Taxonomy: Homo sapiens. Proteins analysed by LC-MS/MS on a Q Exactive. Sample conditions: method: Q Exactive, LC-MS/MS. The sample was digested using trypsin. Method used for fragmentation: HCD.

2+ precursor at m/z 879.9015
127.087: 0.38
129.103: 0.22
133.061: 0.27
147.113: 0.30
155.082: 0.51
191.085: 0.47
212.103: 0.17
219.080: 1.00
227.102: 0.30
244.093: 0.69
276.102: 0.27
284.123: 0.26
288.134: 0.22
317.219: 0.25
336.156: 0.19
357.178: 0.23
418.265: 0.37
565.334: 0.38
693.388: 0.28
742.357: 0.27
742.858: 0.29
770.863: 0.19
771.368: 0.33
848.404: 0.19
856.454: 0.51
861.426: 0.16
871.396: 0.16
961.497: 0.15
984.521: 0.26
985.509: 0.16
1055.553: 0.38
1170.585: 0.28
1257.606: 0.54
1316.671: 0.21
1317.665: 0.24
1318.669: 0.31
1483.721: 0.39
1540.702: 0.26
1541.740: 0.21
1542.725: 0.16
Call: M(+15.99)AGPESDAQYQFTGIK
Assignment confidence: very strong
Modifications: oxidation on M1
Formula: C76H115N19O27S
Calculated monoisotopic mass: 1757.7931 Da
Error: -2.6 ppm
Order not shown by the fragments: M1-A2, P4-E5, G14-I15
Annotated peaks: b2 219.08 | y11 1257.61 | b2-CH4SO 155.08 | y7 856.45 | a2 191.09 | y13 1483.72 | y5 565.33 | y9 1055.55 | y4 418.27 | y14 2+ isotope 771.37 | internal-PE 227.10 | y1 147.11 | y13 2+ isotope 742.86 | y6 693.39 | y10 1170.59 | b3 276.10 | y13 2+ 742.36 | y8 984.52 | internal-GPE 284.12 | y3 317.22 | y1-H2O 129.10 | y14 2+ 770.86 | b3-CH4SO 212.10 | prec-NH3 2+ 871.40